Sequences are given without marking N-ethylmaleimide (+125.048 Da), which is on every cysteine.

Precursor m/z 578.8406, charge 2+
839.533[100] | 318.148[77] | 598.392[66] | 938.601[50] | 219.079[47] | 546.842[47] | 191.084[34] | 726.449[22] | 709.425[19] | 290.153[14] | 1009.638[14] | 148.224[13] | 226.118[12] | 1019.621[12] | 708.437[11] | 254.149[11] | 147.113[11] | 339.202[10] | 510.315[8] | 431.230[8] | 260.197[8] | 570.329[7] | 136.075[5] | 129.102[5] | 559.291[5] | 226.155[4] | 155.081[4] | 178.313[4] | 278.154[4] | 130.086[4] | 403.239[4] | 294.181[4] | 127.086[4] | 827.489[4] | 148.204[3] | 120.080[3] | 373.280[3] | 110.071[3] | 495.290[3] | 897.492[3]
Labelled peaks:
- y1-H2O, 129.102
- y1-NH3, 130.086
- y1, 147.113
- b2-CH4SO, 155.081
- a2, 191.084
- b2, 219.079
- internal QP, 226.118
- b3-CH4SO, 254.149
- y2, 260.197
- a3, 290.153
- b3, 318.148
- internal IQP, 339.202
- y3, 373.280
- a4, 403.239
- b4, 431.230
- b5-CH4SO, 495.290
- prec-CH4SO++, 546.842
- b5, 559.291
- prec-NH3++, 570.329
- y5, 598.392
- y6-NH3, 709.425
- y6, 726.449
- y7, 839.533
- b8, 897.492
- y8, 938.601
- y9, 1009.638
Candidates:
1) M(+15.99)AVIQPQLLK 0.99
PTMs: oxidation on M1 | Share of listed intensity explained: 88% | Bonds covered: 8 of 9 | Measured neutral mass: 1155.667 Da

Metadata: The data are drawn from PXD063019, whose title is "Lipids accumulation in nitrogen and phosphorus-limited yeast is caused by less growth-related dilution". Species in the dataset: Yarrowia lipolytica and Rhodotorula toruloides. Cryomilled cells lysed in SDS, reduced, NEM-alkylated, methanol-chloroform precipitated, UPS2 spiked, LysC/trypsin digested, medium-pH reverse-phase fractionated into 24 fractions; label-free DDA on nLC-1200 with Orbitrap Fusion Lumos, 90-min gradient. Sample conditions: strain: IFO0880; material: cells; method: label-free data-dependent acquisition, Orbitrap Fusion Lumos. enzyme=trypsin. The experiment used HCD for fragmentation.